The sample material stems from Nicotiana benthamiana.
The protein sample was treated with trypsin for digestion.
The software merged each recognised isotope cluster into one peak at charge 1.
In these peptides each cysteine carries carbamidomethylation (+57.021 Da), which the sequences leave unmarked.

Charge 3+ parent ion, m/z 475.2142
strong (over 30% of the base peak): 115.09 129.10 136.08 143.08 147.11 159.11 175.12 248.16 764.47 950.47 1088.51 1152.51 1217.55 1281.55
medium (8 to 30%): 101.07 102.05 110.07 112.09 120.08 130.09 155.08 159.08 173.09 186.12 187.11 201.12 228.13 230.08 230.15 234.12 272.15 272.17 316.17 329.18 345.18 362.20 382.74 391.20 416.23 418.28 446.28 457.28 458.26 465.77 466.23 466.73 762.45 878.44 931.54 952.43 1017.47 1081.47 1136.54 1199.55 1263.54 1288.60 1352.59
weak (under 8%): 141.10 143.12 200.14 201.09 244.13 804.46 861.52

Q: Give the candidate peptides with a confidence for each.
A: AAEAEM(+15.99)FDDRPR
Estimated confidence: confident, 99%

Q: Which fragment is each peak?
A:
y10-CH4SO 1217.55
y10 1281.55
y9 1152.51
a2 115.09
y9-CH4SO 1088.51
b2 143.08
y1 175.12
Imm-E 102.05
y8 1081.47
y11 1352.59
Imm-F 120.08
y11-CH4SO 1288.60
y10-H2O 1263.54
y8-CH4SO 1017.47
y4++ 272.15
y7 952.43
y2 272.17
Imm-R-NH3 112.09
a3 244.13

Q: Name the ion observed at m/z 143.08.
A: You are looking at b2 at m/z 143.08, which corresponds to the first 2 residues (AA), charge 1+.

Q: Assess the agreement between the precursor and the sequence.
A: Theoretical m/z 475.2139; mass error +0.7 ppm.

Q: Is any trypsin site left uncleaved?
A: It has none.

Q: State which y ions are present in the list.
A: y1, y2, y4, y7, y8, y9, y10 and y11.